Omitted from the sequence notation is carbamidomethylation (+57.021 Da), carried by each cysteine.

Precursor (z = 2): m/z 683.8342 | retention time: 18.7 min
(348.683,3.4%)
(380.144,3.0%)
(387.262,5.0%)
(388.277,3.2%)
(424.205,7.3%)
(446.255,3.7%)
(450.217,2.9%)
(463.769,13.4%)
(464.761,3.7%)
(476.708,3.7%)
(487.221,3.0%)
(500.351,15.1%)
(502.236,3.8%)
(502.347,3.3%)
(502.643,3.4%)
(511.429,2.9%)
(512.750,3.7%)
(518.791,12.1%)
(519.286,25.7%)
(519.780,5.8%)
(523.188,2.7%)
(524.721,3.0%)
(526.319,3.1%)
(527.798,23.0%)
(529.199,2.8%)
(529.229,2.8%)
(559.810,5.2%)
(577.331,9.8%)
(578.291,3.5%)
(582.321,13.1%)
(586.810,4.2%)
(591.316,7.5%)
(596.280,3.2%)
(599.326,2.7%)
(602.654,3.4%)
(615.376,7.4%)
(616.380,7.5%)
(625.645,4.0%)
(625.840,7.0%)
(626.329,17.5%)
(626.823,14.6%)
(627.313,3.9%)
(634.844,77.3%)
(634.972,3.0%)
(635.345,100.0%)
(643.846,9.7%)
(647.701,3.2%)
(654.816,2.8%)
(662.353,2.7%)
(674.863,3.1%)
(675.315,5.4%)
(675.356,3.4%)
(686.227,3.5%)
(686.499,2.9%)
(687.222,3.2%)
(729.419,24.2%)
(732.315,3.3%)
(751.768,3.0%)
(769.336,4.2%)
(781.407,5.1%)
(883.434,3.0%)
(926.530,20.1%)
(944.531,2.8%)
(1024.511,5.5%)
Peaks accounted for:
- 463.769: y(8)-H3PO4++
- 500.351: y(4)
- 527.798: y(9)-H3PO4++
- 577.331: y(10)-H3PO4++
- 615.376: y(5)
- 634.844: p-H3PO4++
- 635.345: p-H3PO4++ isotope
- 675.315: p-NH3++
- 729.419: y(6)
- 769.336: b(7)-H3PO4
- 926.530: y(8)-H3PO4
- 1024.511: y(8)
Peptide: DVQS(ph)KNDLIVR (confidence 99%)
Elemental formula: C54H96N17O22P | Intensity explained: 53% | Cleavages seen: 4 of 10 | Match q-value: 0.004 | Order not fixed by the main ion series: D1-Q3, S4-K5, L8-R11

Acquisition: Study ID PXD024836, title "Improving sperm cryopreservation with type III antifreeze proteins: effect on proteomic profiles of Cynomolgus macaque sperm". Sample conditions: organism: Macaca fascicularis; material: sperm. The enzyme used for digestion was trypsin. Measured on timsTOF Pro.